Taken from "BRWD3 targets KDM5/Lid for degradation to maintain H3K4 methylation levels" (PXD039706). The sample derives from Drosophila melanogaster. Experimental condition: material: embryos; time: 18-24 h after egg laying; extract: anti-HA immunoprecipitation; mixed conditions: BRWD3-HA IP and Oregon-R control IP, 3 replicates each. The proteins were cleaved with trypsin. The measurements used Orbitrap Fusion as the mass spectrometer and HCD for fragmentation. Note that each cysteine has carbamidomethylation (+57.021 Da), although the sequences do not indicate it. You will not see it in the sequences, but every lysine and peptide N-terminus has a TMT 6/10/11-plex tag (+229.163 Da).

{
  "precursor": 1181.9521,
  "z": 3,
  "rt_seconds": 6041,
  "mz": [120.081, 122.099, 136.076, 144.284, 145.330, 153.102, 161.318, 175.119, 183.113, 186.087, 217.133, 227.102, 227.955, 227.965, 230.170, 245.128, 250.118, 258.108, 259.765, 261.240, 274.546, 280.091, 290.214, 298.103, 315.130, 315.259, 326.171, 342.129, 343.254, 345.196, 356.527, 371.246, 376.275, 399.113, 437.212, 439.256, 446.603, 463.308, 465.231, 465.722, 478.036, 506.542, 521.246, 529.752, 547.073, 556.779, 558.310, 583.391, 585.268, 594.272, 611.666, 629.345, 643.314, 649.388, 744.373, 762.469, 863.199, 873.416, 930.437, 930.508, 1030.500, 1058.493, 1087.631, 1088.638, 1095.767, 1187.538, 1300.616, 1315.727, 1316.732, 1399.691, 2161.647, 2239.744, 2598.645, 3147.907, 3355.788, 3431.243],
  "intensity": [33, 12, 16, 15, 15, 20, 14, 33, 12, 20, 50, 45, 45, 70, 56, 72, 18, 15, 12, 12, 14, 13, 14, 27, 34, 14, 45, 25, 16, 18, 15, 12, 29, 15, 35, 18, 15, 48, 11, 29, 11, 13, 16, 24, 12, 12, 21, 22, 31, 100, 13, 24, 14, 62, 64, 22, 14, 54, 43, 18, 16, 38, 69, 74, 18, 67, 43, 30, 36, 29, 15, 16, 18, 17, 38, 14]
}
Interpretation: DVNADEGQELVLSAPFISNPMPEVIWSK (99%)
Modifications: only the fixed ones | Molecular formula: C154[13C]8H253N35[15N]2O49S | Monoisotopic mass: 3542.8373 Da | Cleavages seen: 16 of 27 | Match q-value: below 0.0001 | Protein: Protein Obscurin (Obsc, A8DYP0) | Species: Drosophila melanogaster | Stretches of unproven order: V2-N3, L12-N19, P20-M21, P22-V24
Peaks accounted for: {"120.081": "F immonium", "230.170": "whole tag", "315.130": "internal EGQ", "326.171": "internal PEV", "345.196": "b1", "376.275": "y1", "439.256": "internal PEVI", "463.308": "y2", "558.310": "b3", "629.345": "b4", "649.388": "y3", "744.373": "b5", "762.469": "y4", "873.416": "b6", "930.437": "b7", "1030.500": "a8", "1058.493": "b8", "1087.631": "y7", "1088.638": "y7 iso1", "1187.538": "b9", "1300.616": "b10", "1315.727": "y9", "1316.732": "y9 iso1", "1399.691": "b11"}